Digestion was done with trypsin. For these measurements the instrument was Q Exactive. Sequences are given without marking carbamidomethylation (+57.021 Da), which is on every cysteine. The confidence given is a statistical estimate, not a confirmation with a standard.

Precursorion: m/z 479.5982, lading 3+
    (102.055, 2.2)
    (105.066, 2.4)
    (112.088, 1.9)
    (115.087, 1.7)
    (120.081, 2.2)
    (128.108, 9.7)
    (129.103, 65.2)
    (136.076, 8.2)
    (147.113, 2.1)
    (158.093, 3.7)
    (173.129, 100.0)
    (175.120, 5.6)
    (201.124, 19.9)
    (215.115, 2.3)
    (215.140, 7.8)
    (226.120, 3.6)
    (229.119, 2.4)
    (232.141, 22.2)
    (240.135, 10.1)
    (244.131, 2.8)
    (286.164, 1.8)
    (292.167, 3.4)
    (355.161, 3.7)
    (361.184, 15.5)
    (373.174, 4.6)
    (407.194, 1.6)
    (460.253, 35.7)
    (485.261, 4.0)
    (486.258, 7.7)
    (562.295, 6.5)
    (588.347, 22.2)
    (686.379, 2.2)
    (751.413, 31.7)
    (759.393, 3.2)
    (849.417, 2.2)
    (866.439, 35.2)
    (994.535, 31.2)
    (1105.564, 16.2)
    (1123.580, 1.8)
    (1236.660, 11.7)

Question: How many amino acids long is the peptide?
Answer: 12 amino acid residues.

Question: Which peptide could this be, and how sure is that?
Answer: SILEKDYKVEGR 0.99

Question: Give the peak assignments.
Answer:
173.129 a2+
460.253 y4+
866.439 y7+
751.413 y6+
994.535 y8+
588.347 y5+
232.141 y2+
201.124 b2+
1105.564 y9-H2O+
361.184 y3+
1236.660 y10+
136.076 immonium Y
486.258 LEKD internal
562.295 y9++
175.120 y1+
373.174 EKD internal
158.093 y1-NH3+
355.161 EKD-H2O internal
292.167 YK internal
244.131 KD internal
229.119 VE internal
215.115 y2-NH3+
686.379 b6+
102.055 immonium E
849.417 y7-NH3+
112.088 immonium R-NH3
1123.580 y9+
286.164 y5-NH3++
407.194 KDY internal